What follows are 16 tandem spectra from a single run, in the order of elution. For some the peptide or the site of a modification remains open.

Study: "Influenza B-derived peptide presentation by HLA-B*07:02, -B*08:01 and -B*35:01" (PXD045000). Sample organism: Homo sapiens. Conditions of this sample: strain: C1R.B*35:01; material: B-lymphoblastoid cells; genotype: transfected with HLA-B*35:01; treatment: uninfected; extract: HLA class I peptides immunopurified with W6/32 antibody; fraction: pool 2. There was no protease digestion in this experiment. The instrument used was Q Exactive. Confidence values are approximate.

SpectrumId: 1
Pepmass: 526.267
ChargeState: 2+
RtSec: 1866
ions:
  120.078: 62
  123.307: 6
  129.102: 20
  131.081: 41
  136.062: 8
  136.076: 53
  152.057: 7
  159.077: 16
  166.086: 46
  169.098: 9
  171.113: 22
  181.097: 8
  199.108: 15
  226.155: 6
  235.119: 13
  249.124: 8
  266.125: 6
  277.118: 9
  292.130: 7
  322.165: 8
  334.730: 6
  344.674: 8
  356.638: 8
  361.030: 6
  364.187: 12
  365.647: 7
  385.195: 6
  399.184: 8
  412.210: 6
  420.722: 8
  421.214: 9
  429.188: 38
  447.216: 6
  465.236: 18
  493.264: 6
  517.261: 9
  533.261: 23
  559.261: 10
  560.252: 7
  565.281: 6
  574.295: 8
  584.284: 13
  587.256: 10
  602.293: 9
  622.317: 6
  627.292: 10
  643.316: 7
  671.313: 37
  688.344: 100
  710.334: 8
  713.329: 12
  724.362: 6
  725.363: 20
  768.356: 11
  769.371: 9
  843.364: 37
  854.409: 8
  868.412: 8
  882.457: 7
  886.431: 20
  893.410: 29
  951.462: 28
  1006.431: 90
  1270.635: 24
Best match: KPYQGNPTF (prob. 99%)
Assignments:
120.078 immonium F
136.076 immonium Y
166.086 y1
226.155 b2
249.124 y2-H2O
344.674 b6 2+
364.187 y3
517.261 precursor-H2O 2+
574.295 b5
671.313 b6-NH3
688.344 b6
768.356 b7-NH3
886.431 b8

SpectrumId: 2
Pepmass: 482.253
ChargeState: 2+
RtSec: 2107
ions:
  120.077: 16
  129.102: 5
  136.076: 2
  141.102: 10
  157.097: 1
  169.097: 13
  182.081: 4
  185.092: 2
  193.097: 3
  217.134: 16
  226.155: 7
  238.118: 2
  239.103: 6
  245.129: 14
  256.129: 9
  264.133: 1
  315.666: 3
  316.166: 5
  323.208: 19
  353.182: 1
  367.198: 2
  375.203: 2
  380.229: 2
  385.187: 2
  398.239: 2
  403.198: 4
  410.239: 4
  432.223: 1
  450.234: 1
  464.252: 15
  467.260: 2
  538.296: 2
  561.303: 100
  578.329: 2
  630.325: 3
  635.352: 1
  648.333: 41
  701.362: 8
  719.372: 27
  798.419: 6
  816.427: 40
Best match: FPASPPKGY (prob. 99%)
Assignments:
136.076 immonium Y
141.102 int. PA-CO
157.097 int. SP-CO
169.097 int. PA
182.081 y1
185.092 int. SP
217.134 a2
226.155 int. PK
238.118 int. PAS-H2O
239.103 y2
245.129 b2
256.129 int. PAS
315.666 y6-H2O 2+
316.166 b3
323.208 int. PPK
353.182 int. PASP
367.198 y3
375.203 a4
380.229 int. PPKG
385.187 b4-H2O
403.198 b4
410.239 int. SPPK
450.234 int. PASPP
464.252 y4
561.303 y5
578.329 int. PASPPK
630.325 y6-H2O
648.333 y6
701.362 y7-H2O
719.372 y7
798.419 y8-H2O
816.427 y8

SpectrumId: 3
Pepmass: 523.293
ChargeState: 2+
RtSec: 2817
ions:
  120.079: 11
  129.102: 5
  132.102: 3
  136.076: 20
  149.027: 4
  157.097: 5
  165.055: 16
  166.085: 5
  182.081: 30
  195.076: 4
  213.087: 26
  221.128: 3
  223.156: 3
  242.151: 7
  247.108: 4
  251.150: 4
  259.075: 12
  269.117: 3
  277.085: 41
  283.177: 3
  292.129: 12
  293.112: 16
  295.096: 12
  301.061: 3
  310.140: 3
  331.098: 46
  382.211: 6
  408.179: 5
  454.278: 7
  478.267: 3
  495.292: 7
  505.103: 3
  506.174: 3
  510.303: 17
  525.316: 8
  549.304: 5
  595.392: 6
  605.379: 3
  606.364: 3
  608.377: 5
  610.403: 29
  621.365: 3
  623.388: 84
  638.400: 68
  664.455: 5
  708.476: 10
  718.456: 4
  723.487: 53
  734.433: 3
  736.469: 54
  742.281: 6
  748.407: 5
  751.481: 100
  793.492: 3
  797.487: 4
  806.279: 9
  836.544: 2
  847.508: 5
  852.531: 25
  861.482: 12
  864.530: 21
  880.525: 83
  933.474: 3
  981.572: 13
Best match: SPLRALIEM(ox) (prob. 99%)
Assignments:
157.097 a2
277.085 y2-H2O
295.096 y2
408.179 y3
454.278 b4
525.316 b5
610.403 a6
621.365 b6-NH3
638.400 b6
664.455 int. PLRALI
723.487 a7
748.407 y6
751.481 b7
797.487 y7-CH4SO
852.531 a8
861.482 y7
880.525 b8
Another precursor seems to contribute: KPNGLILQY (2+), giving y1 182.081, y2 310.140, b5 510.303, b6 623.388, b7 736.469, b8 864.530

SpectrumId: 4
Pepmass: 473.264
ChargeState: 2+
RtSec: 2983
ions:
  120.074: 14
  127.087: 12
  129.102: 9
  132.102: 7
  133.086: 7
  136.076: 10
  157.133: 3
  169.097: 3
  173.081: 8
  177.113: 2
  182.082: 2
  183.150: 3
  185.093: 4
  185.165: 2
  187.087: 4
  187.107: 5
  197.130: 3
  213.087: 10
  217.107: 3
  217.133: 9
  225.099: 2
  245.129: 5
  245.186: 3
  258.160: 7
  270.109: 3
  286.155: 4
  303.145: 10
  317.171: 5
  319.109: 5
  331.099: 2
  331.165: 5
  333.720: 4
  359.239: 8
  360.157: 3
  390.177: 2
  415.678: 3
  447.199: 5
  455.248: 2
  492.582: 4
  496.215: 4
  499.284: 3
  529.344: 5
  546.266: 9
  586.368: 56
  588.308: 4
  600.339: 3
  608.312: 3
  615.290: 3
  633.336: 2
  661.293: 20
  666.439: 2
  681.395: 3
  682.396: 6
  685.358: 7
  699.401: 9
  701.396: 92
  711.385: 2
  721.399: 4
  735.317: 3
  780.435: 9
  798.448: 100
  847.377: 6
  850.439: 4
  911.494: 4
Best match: FPDGGIARL (prob. 95%)
Assignments:
132.102 y1
185.093 int. PD-CO
213.087 int. PD
217.133 a2
245.129 b2
270.109 int. PDG
359.239 y3
360.157 b3
529.344 y5
586.368 y6
701.396 y7
780.435 y8-H2O
798.448 y8

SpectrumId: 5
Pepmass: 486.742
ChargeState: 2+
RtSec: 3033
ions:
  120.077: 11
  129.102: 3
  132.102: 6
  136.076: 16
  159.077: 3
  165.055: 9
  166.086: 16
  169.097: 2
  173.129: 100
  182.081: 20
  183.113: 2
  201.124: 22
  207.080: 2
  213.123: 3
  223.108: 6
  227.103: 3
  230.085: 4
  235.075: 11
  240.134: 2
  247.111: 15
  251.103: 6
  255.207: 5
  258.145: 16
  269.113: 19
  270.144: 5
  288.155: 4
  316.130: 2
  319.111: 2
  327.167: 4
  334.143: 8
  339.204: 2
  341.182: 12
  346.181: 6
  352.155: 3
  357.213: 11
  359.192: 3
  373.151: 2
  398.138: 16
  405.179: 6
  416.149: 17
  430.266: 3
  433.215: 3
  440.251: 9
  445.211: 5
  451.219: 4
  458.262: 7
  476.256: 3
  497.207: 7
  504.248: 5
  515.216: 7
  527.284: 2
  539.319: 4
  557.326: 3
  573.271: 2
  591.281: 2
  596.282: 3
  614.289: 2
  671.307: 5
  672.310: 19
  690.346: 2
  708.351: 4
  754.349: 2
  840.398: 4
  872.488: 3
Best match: SISAVVM(ox)SY (prob. 99%)
Assignments:
136.076 immonium Y
159.077 int. SA
173.129 a2
182.081 y1
183.113 b2-H2O
201.124 b2
207.080 int. M(ox)S-CO
235.075 int. M(ox)S
240.134 int. SAV-H2O
247.111 int. VM(ox)
251.103 y2-H2O
258.145 int. SAV
269.113 y2
270.144 b3-H2O
288.155 b3
316.130 int. VM(ox)S-H2O
334.143 int. VM(ox)S
341.182 b4-H2O
346.181 int. VVM(ox)
357.213 int. SAVV
359.192 b4
398.138 y3-H2O
416.149 y3
430.266 a5
433.215 int. VVM(ox)S
440.251 b5-H2O
451.219 y4-CH4SO
458.262 b5
497.207 y4-H2O
515.216 y4
539.319 b6-H2O
557.326 b6
614.289 y5
754.349 y7-H2O

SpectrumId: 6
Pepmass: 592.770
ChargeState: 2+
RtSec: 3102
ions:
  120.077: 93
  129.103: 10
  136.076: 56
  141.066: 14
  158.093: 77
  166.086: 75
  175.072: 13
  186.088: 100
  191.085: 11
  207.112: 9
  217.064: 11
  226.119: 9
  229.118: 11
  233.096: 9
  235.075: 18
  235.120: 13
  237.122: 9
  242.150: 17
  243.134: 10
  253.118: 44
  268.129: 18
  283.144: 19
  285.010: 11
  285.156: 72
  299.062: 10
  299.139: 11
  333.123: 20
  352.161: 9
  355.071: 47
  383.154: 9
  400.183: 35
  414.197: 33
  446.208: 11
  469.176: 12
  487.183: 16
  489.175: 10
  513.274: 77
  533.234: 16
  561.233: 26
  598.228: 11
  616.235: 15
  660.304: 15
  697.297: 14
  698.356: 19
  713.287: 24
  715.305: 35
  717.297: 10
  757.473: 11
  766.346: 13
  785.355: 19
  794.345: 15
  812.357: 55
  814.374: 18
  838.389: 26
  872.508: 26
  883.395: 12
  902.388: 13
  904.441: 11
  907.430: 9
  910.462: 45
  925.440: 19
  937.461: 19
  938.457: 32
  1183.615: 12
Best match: NAVDLGQM(ox)SSF (prob. 99%)
Assignments:
158.093 a2
166.086 y1
186.088 b2
253.118 y2
268.129 b3-NH3
285.156 b3
333.123 int. GQM(ox)
383.154 b4-NH3
400.183 b4
414.197 int. DLGQ
446.208 int. LGQM(ox)
469.176 y4-H2O
487.183 y4
513.274 b5
698.356 b7
785.355 y7

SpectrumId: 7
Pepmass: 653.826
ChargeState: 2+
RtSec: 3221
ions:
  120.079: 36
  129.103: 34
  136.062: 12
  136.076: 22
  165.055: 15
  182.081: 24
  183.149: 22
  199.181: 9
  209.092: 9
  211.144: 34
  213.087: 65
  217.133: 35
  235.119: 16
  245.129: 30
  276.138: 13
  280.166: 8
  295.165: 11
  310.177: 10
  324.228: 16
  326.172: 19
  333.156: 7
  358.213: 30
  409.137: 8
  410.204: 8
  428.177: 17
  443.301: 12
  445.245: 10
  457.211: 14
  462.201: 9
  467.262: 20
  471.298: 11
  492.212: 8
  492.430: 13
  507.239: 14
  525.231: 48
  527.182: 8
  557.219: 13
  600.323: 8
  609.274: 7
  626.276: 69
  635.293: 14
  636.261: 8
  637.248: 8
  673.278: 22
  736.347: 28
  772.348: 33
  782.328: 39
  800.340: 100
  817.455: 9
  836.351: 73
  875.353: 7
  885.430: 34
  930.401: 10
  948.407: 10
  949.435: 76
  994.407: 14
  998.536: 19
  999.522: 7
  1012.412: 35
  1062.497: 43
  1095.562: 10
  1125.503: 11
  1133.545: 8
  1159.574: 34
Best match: FPLIYSEM(ox)KY (prob. 99%)
Assignments:
120.079 immonium F
136.076 immonium Y
182.081 y1
217.133 a2
245.129 b2
310.177 y2
324.228 int. PLI
358.213 b3
443.301 a4
457.211 y3
471.298 b4
492.212 int. SEM(ox)K
527.182 int. YSEM(ox)
772.348 y6-CH4SO
836.351 y6
885.430 y7-CH4SO
949.435 y7
1159.574 y9

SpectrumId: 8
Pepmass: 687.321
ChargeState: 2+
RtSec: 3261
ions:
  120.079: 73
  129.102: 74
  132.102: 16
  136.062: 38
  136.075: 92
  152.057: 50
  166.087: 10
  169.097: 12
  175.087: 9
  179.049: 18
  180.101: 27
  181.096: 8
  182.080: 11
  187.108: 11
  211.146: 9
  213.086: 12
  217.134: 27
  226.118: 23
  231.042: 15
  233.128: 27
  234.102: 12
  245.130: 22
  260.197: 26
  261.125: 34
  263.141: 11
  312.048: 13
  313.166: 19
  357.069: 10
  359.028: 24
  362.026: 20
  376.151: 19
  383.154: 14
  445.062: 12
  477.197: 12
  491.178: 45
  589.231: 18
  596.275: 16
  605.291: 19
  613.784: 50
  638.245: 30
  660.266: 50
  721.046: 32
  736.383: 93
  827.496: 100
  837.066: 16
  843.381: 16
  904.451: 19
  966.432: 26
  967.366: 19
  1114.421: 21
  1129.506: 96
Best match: FPYDDPTYDKL (prob. 99%)
Assignments:
120.079 immonium F
132.102 y1
136.075 immonium Y
217.134 a2
245.130 b2
260.197 y2
376.151 int. PYD
477.197 int. DPTY
491.178 int. PYDD
605.291 int. PTYDK
613.784 y10 2+
638.245 b5
736.383 y6
966.432 y8
1114.421 b9
1129.506 y9

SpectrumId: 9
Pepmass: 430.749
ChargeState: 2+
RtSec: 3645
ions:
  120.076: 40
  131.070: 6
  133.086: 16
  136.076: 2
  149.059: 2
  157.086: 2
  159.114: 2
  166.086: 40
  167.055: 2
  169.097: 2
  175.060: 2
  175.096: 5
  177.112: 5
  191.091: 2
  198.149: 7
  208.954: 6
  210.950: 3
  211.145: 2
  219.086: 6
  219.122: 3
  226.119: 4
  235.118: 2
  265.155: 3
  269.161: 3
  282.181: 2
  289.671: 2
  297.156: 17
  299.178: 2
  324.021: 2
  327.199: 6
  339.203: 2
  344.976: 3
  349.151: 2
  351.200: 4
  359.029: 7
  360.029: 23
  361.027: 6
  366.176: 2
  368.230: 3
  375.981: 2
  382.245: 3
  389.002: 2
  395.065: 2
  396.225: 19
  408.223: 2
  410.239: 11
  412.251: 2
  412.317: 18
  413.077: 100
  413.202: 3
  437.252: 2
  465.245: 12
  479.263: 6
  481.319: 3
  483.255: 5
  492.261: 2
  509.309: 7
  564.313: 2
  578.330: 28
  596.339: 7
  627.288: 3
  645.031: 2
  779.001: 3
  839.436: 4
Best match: IPAGAVSVF (prob. 98%)
Assignments:
166.086 y1
211.145 b2
226.119 int. PAG
265.155 y2
282.181 b3
297.156 int. PAGA
339.203 b4
382.245 a5
396.225 int. PAGAV
410.239 b5
483.255 int. PAGAVS
509.309 b6
578.330 b7-H2O
596.339 b7

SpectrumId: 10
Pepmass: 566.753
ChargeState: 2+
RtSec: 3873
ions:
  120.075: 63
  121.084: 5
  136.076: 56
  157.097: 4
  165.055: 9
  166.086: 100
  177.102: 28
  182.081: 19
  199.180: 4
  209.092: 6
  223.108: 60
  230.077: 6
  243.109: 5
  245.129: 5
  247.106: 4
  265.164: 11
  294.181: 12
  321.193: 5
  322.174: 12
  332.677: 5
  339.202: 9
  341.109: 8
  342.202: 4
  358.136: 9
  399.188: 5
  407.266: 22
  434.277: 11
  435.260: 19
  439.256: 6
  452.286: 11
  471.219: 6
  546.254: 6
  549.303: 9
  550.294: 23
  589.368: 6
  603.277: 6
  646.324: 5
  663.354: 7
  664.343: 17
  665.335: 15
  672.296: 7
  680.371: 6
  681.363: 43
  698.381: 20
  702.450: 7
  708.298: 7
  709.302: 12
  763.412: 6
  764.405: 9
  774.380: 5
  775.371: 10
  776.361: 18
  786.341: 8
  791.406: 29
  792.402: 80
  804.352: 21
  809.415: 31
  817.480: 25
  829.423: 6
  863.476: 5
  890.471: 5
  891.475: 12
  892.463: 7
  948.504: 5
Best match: FPVSDGSNYF (prob. 99%)
Assignments:
136.076 immonium Y
166.086 y1
245.129 b2
399.188 int. PVSD
546.254 b5
603.277 b6
672.296 b7-H2O
776.361 a8
786.341 b8-H2O
804.352 b8
Another precursor seems to contribute: QPLLDNQVGF (2+), giving y2 223.108, y3 322.174, b3 339.202, b4 452.286, b7 809.415

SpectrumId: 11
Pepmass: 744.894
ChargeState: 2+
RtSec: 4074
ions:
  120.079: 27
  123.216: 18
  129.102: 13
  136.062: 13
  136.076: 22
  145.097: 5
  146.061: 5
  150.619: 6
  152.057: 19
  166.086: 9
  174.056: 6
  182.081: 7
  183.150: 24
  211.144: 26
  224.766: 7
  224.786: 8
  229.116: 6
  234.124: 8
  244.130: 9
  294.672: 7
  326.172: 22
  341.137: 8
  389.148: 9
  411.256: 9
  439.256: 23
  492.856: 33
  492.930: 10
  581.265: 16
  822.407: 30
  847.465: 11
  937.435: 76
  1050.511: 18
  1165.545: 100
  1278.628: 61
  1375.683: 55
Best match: LPIDIDQLSGRDF (prob. 99%)
Assignments:
120.079 immonium F
166.086 y1
183.150 a2
211.144 b2
229.116 int. ID
326.172 int. PID
411.256 a4
439.256 b4
581.265 y5
822.407 y7
937.435 y8
1050.511 y9
1165.545 y10
1278.628 y11
1375.683 y12

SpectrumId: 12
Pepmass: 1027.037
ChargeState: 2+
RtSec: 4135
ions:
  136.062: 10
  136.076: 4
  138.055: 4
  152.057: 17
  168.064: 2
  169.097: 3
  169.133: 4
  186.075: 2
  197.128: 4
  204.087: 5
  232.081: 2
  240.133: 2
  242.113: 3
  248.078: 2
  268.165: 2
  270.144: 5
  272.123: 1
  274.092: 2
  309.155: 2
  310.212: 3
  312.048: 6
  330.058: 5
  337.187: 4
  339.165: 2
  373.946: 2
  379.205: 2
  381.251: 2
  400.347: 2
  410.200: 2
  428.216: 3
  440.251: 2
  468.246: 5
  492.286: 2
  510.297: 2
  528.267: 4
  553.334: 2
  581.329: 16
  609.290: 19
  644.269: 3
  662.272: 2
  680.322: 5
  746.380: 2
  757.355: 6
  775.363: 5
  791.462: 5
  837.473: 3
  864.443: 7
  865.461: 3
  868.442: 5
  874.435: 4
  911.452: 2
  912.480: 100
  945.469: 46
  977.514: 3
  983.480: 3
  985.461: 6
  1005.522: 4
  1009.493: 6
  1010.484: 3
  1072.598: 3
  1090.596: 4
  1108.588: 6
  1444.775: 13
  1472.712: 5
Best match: AEAPVLPLSTEPPAAPATSAY (prob. 90%)
Assignments:
136.076 immonium Y
240.133 int. PAA
268.165 int. APV
270.144 int. PAT
272.123 b3
310.212 int. PVL
337.187 int. PPAA
381.251 int. APVL
428.216 int. PATSA
440.251 a5
468.246 b5
528.267 int. PLSTE
553.334 a6
581.329 b6
609.290 y6
680.322 y7
791.462 b8
945.469 y10
1090.596 b11-H2O
1108.588 b11
1444.775 b15
1472.712 y15

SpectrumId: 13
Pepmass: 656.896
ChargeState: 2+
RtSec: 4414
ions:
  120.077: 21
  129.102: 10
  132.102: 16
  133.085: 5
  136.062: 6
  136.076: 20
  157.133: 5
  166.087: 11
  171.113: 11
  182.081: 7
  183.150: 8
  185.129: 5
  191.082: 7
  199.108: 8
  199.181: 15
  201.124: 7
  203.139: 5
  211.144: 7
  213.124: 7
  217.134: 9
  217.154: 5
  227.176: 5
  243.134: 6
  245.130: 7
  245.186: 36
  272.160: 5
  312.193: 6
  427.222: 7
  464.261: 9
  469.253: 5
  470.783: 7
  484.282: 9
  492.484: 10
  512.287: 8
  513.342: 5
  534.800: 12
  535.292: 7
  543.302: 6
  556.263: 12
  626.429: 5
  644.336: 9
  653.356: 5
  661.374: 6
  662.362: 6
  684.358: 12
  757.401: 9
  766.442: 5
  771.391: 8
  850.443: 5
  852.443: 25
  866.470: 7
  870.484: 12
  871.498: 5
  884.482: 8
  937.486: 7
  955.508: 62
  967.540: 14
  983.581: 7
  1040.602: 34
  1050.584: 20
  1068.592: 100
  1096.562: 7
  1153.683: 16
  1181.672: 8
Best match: TPLDEKSLALLL (prob. 99%)
Assignments:
132.102 y1
157.133 int. LA-CO
171.113 a2
183.150 int. PL-CO
185.129 int. LA
199.108 b2
201.124 int. SL
211.144 int. PL
227.176 y2-H2O
245.186 y2
272.160 int. SLA
312.193 b3
427.222 b4
469.253 b9-H2O 2+
534.800 b10 2+
556.263 b5
684.358 b6
771.391 b7
866.470 b8-H2O
884.482 b8
937.486 b9-H2O
955.508 b9
983.581 y9-H2O
1040.602 a10
1050.584 b10-H2O
1068.592 b10
1153.683 a11
1181.672 b11

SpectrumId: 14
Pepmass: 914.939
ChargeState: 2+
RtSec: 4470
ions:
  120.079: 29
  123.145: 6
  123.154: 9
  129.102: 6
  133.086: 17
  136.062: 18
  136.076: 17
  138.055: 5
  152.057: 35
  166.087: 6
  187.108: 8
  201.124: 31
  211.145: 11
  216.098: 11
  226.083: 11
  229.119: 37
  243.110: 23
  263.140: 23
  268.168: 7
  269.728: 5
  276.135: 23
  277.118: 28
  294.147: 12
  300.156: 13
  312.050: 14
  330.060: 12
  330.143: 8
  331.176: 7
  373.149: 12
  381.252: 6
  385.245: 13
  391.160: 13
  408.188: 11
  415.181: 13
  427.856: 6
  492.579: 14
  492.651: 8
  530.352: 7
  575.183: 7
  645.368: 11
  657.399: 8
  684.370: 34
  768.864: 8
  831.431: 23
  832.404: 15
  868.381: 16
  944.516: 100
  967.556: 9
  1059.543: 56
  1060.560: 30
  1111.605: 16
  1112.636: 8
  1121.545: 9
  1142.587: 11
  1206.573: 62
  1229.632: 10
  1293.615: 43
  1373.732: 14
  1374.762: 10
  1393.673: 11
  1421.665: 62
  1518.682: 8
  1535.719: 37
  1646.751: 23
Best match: DLADLRFLDM(ox)SQNQF (prob. 99%)
Assignments:
120.079 immonium F
166.087 y1
201.124 a2
216.098 int. SQ
229.119 b2
243.110 int. QN
276.135 y2-H2O
277.118 y2-NH3
294.147 y2
300.156 b3
330.143 int. SQN
391.160 y3-NH3
408.188 y3
415.181 b4
684.370 b6
831.431 b7
832.404 b14 2+
944.516 b8
1059.543 b9
1142.587 b10-CH4SO
1206.573 b10
1293.615 b11
1393.673 a12
1421.665 b12
1518.682 b13-NH3
1535.719 b13
1646.751 b14-NH3

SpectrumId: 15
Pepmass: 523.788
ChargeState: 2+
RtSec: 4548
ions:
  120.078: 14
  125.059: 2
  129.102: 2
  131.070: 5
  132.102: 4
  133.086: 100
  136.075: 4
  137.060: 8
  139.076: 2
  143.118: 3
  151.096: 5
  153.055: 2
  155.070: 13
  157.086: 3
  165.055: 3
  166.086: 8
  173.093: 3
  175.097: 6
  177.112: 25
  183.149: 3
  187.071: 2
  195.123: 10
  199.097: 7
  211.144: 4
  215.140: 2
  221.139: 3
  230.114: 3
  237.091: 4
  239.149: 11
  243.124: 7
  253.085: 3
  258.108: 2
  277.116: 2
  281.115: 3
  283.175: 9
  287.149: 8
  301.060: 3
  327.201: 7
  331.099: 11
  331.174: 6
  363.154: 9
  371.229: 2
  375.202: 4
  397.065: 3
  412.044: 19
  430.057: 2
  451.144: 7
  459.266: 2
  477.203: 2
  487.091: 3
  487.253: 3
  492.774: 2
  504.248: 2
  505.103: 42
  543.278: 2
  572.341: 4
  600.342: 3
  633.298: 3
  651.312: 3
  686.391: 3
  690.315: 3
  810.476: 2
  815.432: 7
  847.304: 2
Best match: LPLEFPLAM(ox) (prob. 80%)
Assignments:
173.093 y2-CH4SO
183.149 a2
211.144 b2
237.091 y2
572.341 a5
600.342 b5
810.476 b7

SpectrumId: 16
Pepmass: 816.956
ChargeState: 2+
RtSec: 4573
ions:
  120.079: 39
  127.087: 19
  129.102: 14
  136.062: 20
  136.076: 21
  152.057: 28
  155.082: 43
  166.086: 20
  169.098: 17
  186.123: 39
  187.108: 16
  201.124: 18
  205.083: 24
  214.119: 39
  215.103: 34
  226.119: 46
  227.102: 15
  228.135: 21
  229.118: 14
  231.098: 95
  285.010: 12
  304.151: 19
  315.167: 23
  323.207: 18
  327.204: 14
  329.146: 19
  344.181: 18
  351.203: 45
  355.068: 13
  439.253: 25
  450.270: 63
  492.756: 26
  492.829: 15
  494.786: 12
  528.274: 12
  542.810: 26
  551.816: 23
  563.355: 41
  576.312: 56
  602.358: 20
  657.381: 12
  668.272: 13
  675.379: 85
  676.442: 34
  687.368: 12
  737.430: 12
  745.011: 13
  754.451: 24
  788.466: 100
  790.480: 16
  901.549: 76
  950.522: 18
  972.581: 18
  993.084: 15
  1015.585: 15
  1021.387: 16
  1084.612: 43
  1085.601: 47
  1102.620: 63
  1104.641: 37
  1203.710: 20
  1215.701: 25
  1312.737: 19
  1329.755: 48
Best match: GPAPGPVVLLNSLNVDA (prob. 99%)
Assignments:
127.087 a2
155.082 b2
205.083 y2
226.119 b3
304.151 y3
315.167 int. LNS
327.204 int. LNV
329.146 int. NVD
351.203 int. PGPV
450.270 int. PGPVV
563.355 int. PGPVVL
576.312 b7
657.381 b8-H2O
675.379 b8
788.466 b9
901.549 b10
1015.585 b11
1084.612 b12-H2O
1085.601 b12-NH3
1102.620 b12
1215.701 b13
1312.737 b14-NH3
1329.755 b14